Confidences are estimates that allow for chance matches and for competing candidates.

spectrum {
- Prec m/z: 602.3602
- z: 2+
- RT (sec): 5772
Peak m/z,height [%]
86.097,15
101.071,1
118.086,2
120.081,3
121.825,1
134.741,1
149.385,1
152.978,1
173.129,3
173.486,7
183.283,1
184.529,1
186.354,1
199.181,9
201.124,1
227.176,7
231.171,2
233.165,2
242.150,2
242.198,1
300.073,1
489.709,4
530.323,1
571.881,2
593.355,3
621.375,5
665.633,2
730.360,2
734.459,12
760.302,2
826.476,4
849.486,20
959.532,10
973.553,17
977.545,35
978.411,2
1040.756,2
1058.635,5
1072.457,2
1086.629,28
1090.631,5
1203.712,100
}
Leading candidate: ILQDLSRFLV
Posterior probability: 99%
Calculated monoisotopic mass: 1202.7023 Da | Error: +2.9 ppm | Matched intensity: 88% | Cleavages seen: 8 of 9 | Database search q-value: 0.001 | Protein's organism: Homo sapiens | Observed mass: 1202.706 Da | Order taken from the database: S6-R7
Fragment ions:
m/z 118.086: y1 +V
m/z 231.171: y2 +L
m/z 621.375: y5 +SRF
m/z 734.459: y6 +L
m/z 849.486: y7 +D
m/z 977.545: y8 +Q
m/z 1090.631: y9 +L
m/z 227.176: b2 +IL
m/z 826.476: b7
m/z 973.553: b8 +F
m/z 1086.629: b9 +L
m/z 959.532: y8-H2O
m/z 199.181: a2
m/z 1058.635: a9
m/z 593.355: precursor-H2O^2+
m/z 1203.712: precursor
m/z 173.129: internal LS-CO
m/z 201.124: internal LS
m/z 242.150: internal LQ
m/z 86.097: L/I immonium
m/z 101.071: Q immonium
m/z 120.081: F immonium

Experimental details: The sample was sourced from Homo sapiens. Digestion enzyme: none used. For these measurements the instrument was Orbitrap Fusion.